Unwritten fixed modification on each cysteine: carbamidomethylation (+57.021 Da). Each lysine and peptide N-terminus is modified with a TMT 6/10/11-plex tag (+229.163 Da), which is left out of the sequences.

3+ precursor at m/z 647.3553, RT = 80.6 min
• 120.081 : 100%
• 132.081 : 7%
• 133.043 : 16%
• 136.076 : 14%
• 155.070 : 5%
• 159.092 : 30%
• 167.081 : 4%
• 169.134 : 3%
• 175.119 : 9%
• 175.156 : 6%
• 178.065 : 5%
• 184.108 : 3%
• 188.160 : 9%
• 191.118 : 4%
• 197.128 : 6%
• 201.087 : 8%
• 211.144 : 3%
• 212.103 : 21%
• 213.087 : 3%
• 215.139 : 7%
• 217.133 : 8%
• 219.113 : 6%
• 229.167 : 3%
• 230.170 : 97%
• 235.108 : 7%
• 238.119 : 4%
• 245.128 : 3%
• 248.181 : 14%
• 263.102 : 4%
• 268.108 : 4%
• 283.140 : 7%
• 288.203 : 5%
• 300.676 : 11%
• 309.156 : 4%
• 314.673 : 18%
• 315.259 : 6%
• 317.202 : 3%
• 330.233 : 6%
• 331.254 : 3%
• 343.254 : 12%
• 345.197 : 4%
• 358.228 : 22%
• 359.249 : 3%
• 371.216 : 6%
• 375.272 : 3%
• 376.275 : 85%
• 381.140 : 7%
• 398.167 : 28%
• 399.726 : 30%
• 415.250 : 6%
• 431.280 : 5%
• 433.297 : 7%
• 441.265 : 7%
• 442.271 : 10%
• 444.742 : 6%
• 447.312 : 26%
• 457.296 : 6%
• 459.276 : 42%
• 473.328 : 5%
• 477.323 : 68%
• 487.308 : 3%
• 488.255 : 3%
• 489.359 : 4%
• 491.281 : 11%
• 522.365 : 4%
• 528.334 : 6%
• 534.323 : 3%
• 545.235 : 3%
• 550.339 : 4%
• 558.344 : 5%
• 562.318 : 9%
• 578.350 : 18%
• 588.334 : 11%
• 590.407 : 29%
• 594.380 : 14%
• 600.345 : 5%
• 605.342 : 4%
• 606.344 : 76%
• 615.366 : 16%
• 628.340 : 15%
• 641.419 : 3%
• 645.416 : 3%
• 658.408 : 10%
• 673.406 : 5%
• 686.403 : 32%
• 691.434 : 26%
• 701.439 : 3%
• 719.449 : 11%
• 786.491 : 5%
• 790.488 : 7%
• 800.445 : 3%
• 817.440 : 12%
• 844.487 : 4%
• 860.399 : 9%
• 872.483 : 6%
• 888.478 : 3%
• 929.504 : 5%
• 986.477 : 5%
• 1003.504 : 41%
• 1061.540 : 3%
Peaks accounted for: {"376.275": "y1", "477.323": "y2", "590.407": "y3", "719.449": "y4", "790.488": "y5", "562.318": "y8^2+", "358.228": "b1", "459.276": "b2", "606.344": "b3", "817.440": "b5", "888.478": "b6", "1003.504": "b7", "359.249": "y1-NH3", "701.439": "y4-H2O", "441.265": "b2-H2O", "588.334": "b3-H2O", "986.477": "b7-NH3", "330.233": "a1", "431.280": "a2", "578.350": "a3", "184.108": "internal PN-CO", "191.118": "internal FA-CO", "197.128": "internal IT-H2O", "201.087": "internal AE", "212.103": "internal PN", "215.139": "internal IT", "217.133": "internal FP-CO", "219.113": "internal FA", "235.108": "internal DF-CO", "245.128": "internal FP", "263.102": "internal DF", "283.140": "internal PNA", "398.167": "internal PNAD", "545.235": "internal PNADF", "120.081": "imm(F)", "230.170": "whole tag"}
Possible sequences:
  QTFPNADFAEITK, 99%
Molecular formula: C83[13C]8H140N18[15N]2O26; Calculated mass: 1939.0457 Da; Mass error: -0.8 ppm; Cleavages seen: 11 of 12; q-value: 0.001; Organism: Mus musculus; Specificity: one end was not made by the enzyme

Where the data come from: Species of origin: Mus musculus. The sample: material: liver. The digesting enzyme was trypsin. MS instrument: Q Exactive HF.